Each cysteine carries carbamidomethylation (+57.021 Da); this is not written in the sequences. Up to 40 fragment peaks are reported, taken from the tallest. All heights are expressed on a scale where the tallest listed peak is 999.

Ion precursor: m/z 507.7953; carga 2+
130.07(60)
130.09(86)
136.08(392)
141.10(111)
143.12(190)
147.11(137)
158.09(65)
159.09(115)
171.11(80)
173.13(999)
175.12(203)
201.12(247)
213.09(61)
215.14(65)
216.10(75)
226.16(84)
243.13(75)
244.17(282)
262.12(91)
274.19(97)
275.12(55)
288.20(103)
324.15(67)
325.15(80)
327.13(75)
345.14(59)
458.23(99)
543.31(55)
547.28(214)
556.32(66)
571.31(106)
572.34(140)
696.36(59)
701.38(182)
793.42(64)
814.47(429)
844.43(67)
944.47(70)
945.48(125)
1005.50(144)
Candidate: TVLETNLPK (99%)
Precursor mass error: +0.3 ppm
Bonds covered: 5 of 8
Precursor neutral mass: 1013.576 Da
Marked peaks:
  130.09 y1-NH3
  147.11 y1
  173.13 a2
  201.12 b2
  215.14 int LE-CO
  216.10 int TN
  226.16 y2-H2O
  243.13 int LE
  244.17 y2
  327.13 int ETN-H2O
  345.14 int ETN
  458.23 int LETN
  572.34 y5
  701.38 y6
  814.47 y7

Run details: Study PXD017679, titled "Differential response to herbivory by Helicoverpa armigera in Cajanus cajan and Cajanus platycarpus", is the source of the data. The sample derives from Cajanus cajan. Sample conditions: material: leaf. enzyme=trypsin. The mass spectrometer was Q Exactive HF.